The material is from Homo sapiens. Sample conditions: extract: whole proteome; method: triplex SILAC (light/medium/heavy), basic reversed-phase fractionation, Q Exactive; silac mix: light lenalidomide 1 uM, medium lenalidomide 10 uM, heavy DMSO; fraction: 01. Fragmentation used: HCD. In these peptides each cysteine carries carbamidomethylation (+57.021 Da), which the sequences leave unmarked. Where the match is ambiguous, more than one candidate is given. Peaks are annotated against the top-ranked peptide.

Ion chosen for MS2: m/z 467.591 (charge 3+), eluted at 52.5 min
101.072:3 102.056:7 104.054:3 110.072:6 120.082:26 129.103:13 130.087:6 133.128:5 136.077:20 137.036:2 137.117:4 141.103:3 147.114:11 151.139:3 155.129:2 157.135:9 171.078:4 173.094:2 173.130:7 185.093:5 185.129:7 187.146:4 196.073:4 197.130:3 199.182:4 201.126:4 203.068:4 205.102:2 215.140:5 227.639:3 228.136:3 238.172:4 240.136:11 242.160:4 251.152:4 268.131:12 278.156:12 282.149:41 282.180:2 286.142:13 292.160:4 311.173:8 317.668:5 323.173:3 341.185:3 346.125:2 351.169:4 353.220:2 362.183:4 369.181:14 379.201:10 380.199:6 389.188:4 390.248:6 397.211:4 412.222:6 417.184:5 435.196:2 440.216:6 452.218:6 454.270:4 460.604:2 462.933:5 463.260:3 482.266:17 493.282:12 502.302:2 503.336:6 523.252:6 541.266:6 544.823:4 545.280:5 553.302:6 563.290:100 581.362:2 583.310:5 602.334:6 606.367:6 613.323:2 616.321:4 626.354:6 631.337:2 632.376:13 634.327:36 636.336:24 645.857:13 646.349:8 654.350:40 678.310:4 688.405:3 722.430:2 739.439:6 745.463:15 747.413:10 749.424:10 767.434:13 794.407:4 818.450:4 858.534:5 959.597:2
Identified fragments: 147.114 = y1, 278.156 = y2, 379.201 = y3, 563.290 = y5, 282.149 = y5 2+, 634.327 = y6, 317.668 = y6 2+, 747.413 = y7, 818.450 = y8, 240.136 = b2, 369.181 = b3, 185.093 = b3 2+, 482.266 = b4, 583.310 = b5, 292.160 = b5 2+, 654.350 = b6, 767.434 = b7, 129.103 = y1-H2O, 130.087 = y1-NH3, 545.280 = y5-H2O, 616.321 = y6-H2O, 351.169 = b3-H2O, 636.336 = b6-H2O, 749.424 = b7-H2O, 553.302 = b11-H2O 2+, 341.185 = a3, 454.270 = a4, 626.354 = a6, 739.439 = a7, 157.135 = int(AL-CO), 173.094 = int(TA), 185.129 = int(AL), 187.146 = int(IT-CO), 197.130 = int(IT-H2O), 215.140 = int(IT), 268.131 = int(PST-H2O), 286.142 = int(PST), 353.220 = int(ALAP), 417.184 = int(PSTM), 101.072 = imm. Q, 102.056 = imm. E, 104.054 = imm. M
Peptide: (-17.03)-QKEITALAPSTMK
Chance of being right: 99%
Monoisotopic mass: 1399.7381 Da | Matched intensity: 62% | Cleavages seen: 10 of 12 | Measured neutral mass: 1399.751 Da